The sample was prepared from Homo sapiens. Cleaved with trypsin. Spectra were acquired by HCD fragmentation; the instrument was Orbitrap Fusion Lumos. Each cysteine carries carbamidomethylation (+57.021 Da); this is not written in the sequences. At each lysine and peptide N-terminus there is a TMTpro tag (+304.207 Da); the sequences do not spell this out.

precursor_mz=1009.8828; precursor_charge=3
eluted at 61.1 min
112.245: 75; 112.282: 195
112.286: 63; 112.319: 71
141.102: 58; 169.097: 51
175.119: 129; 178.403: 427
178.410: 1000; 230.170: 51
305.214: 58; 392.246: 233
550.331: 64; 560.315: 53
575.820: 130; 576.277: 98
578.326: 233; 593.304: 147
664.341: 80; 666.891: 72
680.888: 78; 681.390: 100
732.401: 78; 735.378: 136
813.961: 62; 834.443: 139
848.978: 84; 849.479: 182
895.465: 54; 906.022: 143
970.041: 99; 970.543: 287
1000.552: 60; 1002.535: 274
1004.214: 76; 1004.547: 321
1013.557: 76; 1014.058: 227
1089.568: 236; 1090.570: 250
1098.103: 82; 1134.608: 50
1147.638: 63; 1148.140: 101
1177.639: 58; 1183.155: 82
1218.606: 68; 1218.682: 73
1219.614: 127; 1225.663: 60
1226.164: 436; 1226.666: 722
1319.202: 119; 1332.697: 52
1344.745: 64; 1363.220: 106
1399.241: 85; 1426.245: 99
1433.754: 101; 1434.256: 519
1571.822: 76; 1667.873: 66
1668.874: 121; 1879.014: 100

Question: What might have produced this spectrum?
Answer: SWPGYVRPLPPAAIESPAVAAPAYSR [0.99]

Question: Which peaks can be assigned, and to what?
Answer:
y1: 175.119
tag ion: 305.214
b1: 392.246
a2: 550.331
b2-H2O: 560.315
b7++: 575.820
y5-NH3: 576.277
b2: 578.326
y5: 593.304
y6: 664.341
b9++: 680.888
b9++ isotope: 681.390
b4: 732.401
y7: 735.378
y8: 834.443
b13++: 848.978
b5: 895.465
b15++: 970.041
y10: 1002.535
precursor-NH3+++: 1004.214
b16-H2O++: 1004.547
b16++: 1013.557
y11: 1089.568
y11 isotope: 1090.570
y12: 1218.606
y24++: 1225.663
y17: 1667.873
y17 isotope: 1668.874